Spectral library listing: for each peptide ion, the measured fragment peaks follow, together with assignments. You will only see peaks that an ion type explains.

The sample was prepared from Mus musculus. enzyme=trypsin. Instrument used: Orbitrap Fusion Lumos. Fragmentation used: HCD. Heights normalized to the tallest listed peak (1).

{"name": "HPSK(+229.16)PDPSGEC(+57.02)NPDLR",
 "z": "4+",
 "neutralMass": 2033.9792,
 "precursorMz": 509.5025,
 "ions": [[133.043,0.146,"immonium C(cam)"],[157.097,0.032,"int PS-CO"],[158.093,0.038,"y1-NH3"],[167.082,0.037,"int PS-H2O"],[175.119,0.186,"y1"],[185.092,0.066,"int PS"],[187.071,0.034,"int GE"],[213.087,0.111,"int PD"],[230.170,0.149,"tag ion"],[235.119,0.381,"b2"],[250.645,0.144,"y4^2"],[271.177,0.062,"y2-NH3"],[275.081,0.046,"int C(+57.02)N"],[288.203,1.000,"y2"],[340.208,0.090,"b4^2"],[371.156,0.055,"int PSGE"],[403.230,0.142,"y3"],[437.243,0.246,"b6-H2O^2"],[445.298,0.052,"int SK(+229.16)"],[446.248,0.299,"b6^2"],[483.257,0.061,"y4-NH3"],[500.283,0.515,"y4"],[529.286,0.046,"b8-H2O^2"],[529.787,0.060,"b8-H2O^2 isotope"],[538.291,0.044,"b8^2"],[542.350,0.149,"int PSK(+229.16)"],[557.796,0.046,"b9-H2O^2"],[566.801,0.105,"b9^2"],[567.303,0.121,"b9^2 isotope"],[570.345,0.045,"int K(+229.16)PD"],[597.301,0.044,"y5-NH3"],[614.326,0.167,"y5"],[622.318,0.062,"b10-H2O^2"],[622.818,0.076,"b10-H2O^2 isotope"],[631.324,0.086,"b10^2"],[631.824,0.115,"b10^2 isotope"],[657.377,0.149,"int SK(+229.16)PD"],[679.409,0.032,"b4"],[754.429,0.323,"int PSK(+229.16)PD"],[774.356,0.094,"y6"]]}
How sure: very strong, 99%

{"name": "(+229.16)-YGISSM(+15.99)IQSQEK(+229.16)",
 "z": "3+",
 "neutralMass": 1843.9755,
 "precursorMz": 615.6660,
 "ions": [[198.087,0.039,"int QS-H2O"],[216.098,0.050,"int QS"],[230.170,0.322,"tag ion"],[242.149,0.037,"int IQ"],[365.239,0.053,"a1"],[376.276,0.526,"y1"],[393.234,0.083,"b1"],[415.732,0.093,"y5-H2O^2"],[450.255,0.388,"b2"],[487.308,0.099,"y2-H2O"],[505.319,0.557,"y2"],[535.344,0.155,"a3"],[563.339,0.398,"b3"],[622.376,0.049,"a4"],[632.361,0.160,"b4-H2O"],[633.377,0.289,"y3"],[650.371,0.473,"b4"],[702.398,0.067,"y4-H2O"],[703.383,0.065,"y4-NH3"],[709.408,0.137,"a5"],[719.393,0.665,"b5-H2O"],[720.408,1.000,"y4"],[737.403,0.713,"b5"],[820.440,0.409,"b6-CH4SO"],[830.456,0.087,"y5-H2O"],[831.442,0.288,"y5-NH3"],[848.468,0.216,"y5"],[866.427,0.090,"b6-H2O"],[884.438,0.817,"b6"],[933.525,0.086,"b7-CH4SO"],[961.551,0.061,"y6"],[969.526,0.064,"a7"],[997.522,0.124,"b7"],[1061.581,0.045,"b8-CH4SO"],[1125.580,0.032,"b8"]]}
How sure: very strong, 99%

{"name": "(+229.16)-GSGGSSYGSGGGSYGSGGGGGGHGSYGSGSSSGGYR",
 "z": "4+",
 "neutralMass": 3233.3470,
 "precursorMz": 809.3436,
 "ions": [[136.076,1.000,"immonium Y"],[145.061,0.144,"int SG"],[175.119,0.102,"y1"],[259.103,0.108,"int GSGG"],[374.223,0.085,"b2"],[452.225,0.080,"y4"],[488.267,0.176,"b4"],[539.230,0.086,"y11^2"],[547.304,0.077,"a5"],[557.288,0.092,"b5-H2O"],[575.299,0.331,"b5"],[634.336,0.188,"a6"],[644.320,0.395,"b6-H2O"],[662.331,0.767,"b6"],[713.320,0.108,"y7"],[770.341,0.171,"y8"],[797.399,0.171,"a7"],[807.385,0.086,"b7-H2O"],[825.394,0.316,"b7"],[850.855,0.120,"y20^2"],[851.355,0.239,"y20^2 isotope"],[857.374,0.079,"y9"],[882.416,0.281,"b8"],[885.363,0.085,"y21-H2O^2"],[913.877,0.136,"y22-H2O^2"],[914.392,0.356,"y10"],[922.880,0.263,"y22^2"],[923.383,0.429,"y22^2 isotope"],[941.451,0.126,"a9"],[969.450,0.190,"b9"],[1026.466,0.068,"b10"],[1077.461,0.234,"y11"],[1164.491,0.200,"y12"],[1203.500,0.080,"y13-H2O"],[1209.526,0.104,"b13-H2O"],[1221.514,0.601,"y13"],[1222.517,0.719,"y13 isotope"],[1358.570,0.083,"y14"],[1359.577,0.125,"y14 isotope"],[1472.615,0.072,"y16"]]}
How sure: very strong, 99%

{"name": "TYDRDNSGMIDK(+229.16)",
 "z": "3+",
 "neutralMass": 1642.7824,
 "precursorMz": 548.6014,
 "ions": [[136.076,0.076,"immonium Y"],[229.118,0.016,"int ID"],[230.170,0.133,"tag ion"],[237.123,0.156,"a2"],[265.118,0.019,"b2"],[376.276,0.577,"y1"],[446.184,0.015,"b8-H2O^2"],[473.293,0.023,"y2-H2O"],[491.303,1.000,"y2"],[501.206,0.018,"int DRDN"],[536.247,0.023,"b4"],[604.387,0.429,"y3"],[632.830,0.020,"y9^2"],[651.274,0.040,"b5"],[690.344,0.081,"y10^2"],[735.427,0.062,"y4"],[737.322,0.023,"a6"],[765.316,0.054,"b6"],[771.875,0.025,"y11^2"],[792.449,0.036,"y5"],[824.354,0.054,"a7"],[834.338,0.015,"b7-H2O"],[852.349,0.027,"b7"],[881.375,0.199,"a8"],[891.359,0.063,"b8-H2O"],[892.345,0.047,"b8-NH3"],[909.370,0.564,"b8"],[1012.415,0.573,"a9"],[1022.405,0.012,"b9-H2O"],[1023.385,0.017,"b9-NH3"],[1040.410,0.300,"b9"]]}
How sure: very strong, 99%

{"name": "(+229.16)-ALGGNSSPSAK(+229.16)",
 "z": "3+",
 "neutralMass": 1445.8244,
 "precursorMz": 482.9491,
 "ions": [[157.097,0.095,"int SP-CO"],[167.082,0.026,"int SP-H2O"],[172.072,0.021,"int GN"],[185.092,0.062,"int SP"],[229.093,0.015,"int GGN"],[230.170,0.249,"tag ion"],[273.213,0.074,"a1"],[301.208,0.249,"b1"],[316.203,0.170,"y4^2"],[376.276,0.311,"y1"],[386.297,0.054,"a2"],[414.292,0.255,"b2"],[447.313,0.439,"y2"],[471.313,0.350,"b3"],[500.340,0.048,"a4"],[516.335,0.062,"y3-H2O"],[528.335,0.620,"b4"],[534.345,0.967,"y3"],[613.387,0.065,"y4-H2O"],[614.383,0.167,"a5"],[624.367,0.013,"b5-H2O"],[631.398,1.000,"y4"],[642.378,0.658,"b5"],[701.415,0.200,"a6"],[711.399,0.337,"b6-H2O"],[718.430,0.038,"y5"],[729.410,0.254,"b6"],[788.447,0.167,"a7"],[798.431,0.094,"b7-H2O"],[799.421,0.023,"b7-NH3"],[816.442,0.119,"b7"]]}
How sure: very strong, 99%